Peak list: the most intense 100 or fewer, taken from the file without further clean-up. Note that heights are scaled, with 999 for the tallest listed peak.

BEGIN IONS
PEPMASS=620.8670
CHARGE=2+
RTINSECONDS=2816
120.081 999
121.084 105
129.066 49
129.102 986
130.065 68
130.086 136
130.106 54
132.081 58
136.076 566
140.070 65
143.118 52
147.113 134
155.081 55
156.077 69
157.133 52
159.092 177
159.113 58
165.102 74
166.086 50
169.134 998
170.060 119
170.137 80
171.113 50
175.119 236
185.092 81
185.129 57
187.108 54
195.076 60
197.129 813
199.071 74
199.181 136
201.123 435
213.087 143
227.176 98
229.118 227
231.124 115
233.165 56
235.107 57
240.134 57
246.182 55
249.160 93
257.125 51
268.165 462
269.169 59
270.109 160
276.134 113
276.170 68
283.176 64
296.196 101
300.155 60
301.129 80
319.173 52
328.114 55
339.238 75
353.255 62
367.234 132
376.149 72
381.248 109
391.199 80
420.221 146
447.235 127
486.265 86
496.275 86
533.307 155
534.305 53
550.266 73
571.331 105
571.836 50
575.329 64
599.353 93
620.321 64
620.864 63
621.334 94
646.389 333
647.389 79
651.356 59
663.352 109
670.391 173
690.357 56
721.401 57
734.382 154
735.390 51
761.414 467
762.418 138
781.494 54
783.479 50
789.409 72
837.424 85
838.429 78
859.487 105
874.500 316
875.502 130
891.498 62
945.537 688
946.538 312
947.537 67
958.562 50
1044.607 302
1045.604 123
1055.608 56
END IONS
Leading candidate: VPVALDLITSGR [0.99]
Modifications: none
Formula: C55H97N15O17
Precursor error: +0.6 ppm
Intensity explained: 45%
Backbone bonds with an ion: 10 of 11
Taxon: Mus musculus
Specificity: one end was not made by the enzyme
Order taken from the database: S10-G11
What each peak is: 175.12 y1 | 319.17 y3 | 420.22 y4 | 533.31 y5 | 646.39 y6 | 761.41 y7 | 874.50 y8 | 945.54 y9 | 1044.61 y10 | 571.33 y11++ | 197.13 b2 | 296.20 b3 | 367.23 b4 | 169.13 a2 | 339.24 a4 | 620.86 prec++ | 268.17 int PVA | 300.16 int ALD | 381.25 int PVAL | 496.28 int PVALD | 170.14 a2 iso1 | 269.17 int PVA iso1 | 534.31 y5 iso1 | 571.84 y11++ iso1 | 647.39 y6 iso1 | 762.42 y7 iso1 | 875.50 y8 iso1 | 946.54 y9 iso1 | 947.54 y9 iso2 | 1045.60 y10 iso1

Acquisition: The material is from Mus musculus. The protein sample was treated with trypsin for digestion. Instrument: Q Exactive HF; fragmentation: HCD.